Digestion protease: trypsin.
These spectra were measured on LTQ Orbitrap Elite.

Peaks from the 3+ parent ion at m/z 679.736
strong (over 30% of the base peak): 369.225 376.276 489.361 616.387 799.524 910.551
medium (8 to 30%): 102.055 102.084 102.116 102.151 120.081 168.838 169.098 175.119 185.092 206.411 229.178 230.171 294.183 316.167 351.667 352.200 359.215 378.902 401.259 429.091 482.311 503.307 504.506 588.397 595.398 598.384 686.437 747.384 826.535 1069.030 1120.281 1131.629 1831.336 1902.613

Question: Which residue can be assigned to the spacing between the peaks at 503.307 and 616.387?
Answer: The match is leucine or isoleucine (L/I): gap 113.080, residue mass 113.084.

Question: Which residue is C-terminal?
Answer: Arginine (R)

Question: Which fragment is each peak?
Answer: 175.119 (y1 +R), 369.225 (y3 +PP), 482.311 (y4 +L), 595.398 (y5 +I), 910.551 (y8 +PAF), 503.307 (b3 +(+229.16)-VSS), 616.387 (b4 +L), 826.535 (b6 +PL), 352.200 (y3-NH3), 598.384 (b4-H2O), 588.397 (a4), 316.167 (int PAF), 102.055 (imm E), 120.081 (imm F), 230.171 (whole tag)

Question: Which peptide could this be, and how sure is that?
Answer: (+229.16)-VSSLPLTEAPAFILPPR
Conf.: 0.99

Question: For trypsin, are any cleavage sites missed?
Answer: There are none.

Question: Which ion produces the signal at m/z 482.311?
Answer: Peak m/z 482.311 -> y4: the last 4 residues (LPPR), charge 1+.

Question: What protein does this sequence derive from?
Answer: Myosin light chain kinase, smooth muscle (Mylk, D3ZFU9), residues 33 to 49.